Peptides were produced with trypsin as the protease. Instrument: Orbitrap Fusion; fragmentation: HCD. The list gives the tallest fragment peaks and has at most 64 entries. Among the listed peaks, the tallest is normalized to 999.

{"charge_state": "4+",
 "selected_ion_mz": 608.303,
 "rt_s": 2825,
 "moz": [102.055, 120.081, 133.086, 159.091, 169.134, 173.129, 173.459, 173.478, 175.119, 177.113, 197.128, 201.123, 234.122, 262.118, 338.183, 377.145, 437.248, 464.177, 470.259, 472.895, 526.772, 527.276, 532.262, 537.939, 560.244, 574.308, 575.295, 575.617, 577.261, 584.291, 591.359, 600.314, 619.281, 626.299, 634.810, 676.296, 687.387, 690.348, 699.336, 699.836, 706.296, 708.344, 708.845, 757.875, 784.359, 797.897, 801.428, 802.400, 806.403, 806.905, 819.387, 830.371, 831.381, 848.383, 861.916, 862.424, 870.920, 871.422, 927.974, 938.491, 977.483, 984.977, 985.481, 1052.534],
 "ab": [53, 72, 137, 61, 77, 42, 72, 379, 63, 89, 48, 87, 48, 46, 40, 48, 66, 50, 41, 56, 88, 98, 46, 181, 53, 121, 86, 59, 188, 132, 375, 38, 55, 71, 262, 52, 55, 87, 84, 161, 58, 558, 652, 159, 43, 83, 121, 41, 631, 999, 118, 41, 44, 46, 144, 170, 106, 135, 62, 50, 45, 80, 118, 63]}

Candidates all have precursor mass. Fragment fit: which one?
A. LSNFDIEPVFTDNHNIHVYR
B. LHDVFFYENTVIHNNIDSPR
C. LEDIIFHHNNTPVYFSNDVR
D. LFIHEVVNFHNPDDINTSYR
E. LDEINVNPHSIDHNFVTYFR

Candidate A.

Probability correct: 0.99
Labelled peaks:
imm(E): 102.06
imm(F): 120.08
int(PV-28): 169.13
a2: 173.13
y1: 175.12
int(PV): 197.13
b2: 201.12
int(NF-28): 234.12
int(NF): 262.12
y2: 338.18
int(NFD): 377.15
y3: 437.25
int(SNFD): 464.18
y8^2: 526.77
y8^2 13C: 527.28
y13^3: 537.94
y4: 574.31
b5: 577.26
y9^2: 584.29
y10-17^2: 626.30
y10^2: 634.81
y5: 687.39
b6: 690.35
y11-18^2: 699.34
y11-17^2: 699.84
y11^2: 708.34
y11^2 13C: 708.85
y12^2: 757.88
y13-17^2: 797.90
y6: 801.43
y13^2: 806.40
y13^2 13C: 806.91
b7: 819.39
y14-18^2: 861.92
y14-17^2: 862.42
y14^2: 870.92
y14^2 13C: 871.42
y7: 938.49
y16^2: 984.98
y16^2 13C: 985.48
y8: 1052.53